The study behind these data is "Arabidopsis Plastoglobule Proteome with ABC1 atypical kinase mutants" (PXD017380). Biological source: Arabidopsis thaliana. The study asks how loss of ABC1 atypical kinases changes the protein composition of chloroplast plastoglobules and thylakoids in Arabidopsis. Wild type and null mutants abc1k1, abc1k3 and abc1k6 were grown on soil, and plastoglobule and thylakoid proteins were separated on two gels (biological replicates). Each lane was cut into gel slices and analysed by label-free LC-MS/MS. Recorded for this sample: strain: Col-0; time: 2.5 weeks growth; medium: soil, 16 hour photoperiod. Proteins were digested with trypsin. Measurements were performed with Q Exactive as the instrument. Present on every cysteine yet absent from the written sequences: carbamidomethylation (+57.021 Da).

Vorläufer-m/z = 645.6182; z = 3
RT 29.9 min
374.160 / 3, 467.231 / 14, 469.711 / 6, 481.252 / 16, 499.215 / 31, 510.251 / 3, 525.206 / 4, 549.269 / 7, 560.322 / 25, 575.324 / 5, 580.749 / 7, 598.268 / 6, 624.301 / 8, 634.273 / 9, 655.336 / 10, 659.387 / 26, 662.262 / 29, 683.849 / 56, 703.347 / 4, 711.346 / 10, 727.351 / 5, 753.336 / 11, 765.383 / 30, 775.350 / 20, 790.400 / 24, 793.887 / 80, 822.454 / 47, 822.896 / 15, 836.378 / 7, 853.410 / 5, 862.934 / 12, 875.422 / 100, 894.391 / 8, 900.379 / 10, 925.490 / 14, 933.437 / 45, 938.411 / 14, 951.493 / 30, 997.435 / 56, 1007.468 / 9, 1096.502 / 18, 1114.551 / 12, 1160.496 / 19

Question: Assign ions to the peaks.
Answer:
510.251,y4
624.301,y5 +N
753.336,y6 +E
900.379,y7 +M[+15.9949]
997.435,y8 +P
499.215,y8 2+
1160.496,y9 +Y
580.749,y9 2+
894.391,y14 2+
525.206,b4
662.262,b5 +H
775.350,b6 +I
938.411,b7 +Y
469.711,b7 2+
836.378,y7-CH4SO
933.437,y8-CH4SO
1096.502,y9-CH4SO
598.268,b5-CH4SO
711.346,b6-CH4SO

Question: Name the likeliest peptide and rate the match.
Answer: FM[+15.9949]ETHIYPM[+15.9949]ENEFSK
Chance of being right: 99%
Alternatives: none

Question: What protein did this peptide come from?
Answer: Probable acyl-CoA dehydrogenase IBR3 (IBR3, Q8RWZ3), residues 416 to 430; number of other genes with the same peptide: 2.

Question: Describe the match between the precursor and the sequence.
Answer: The theoretical value, m/z 645.6148, yields a relative error of +5.2 ppm.

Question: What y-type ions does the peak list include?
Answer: y4, y5, y6, y7, y8, y9 and y14.

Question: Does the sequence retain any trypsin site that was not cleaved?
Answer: There are none.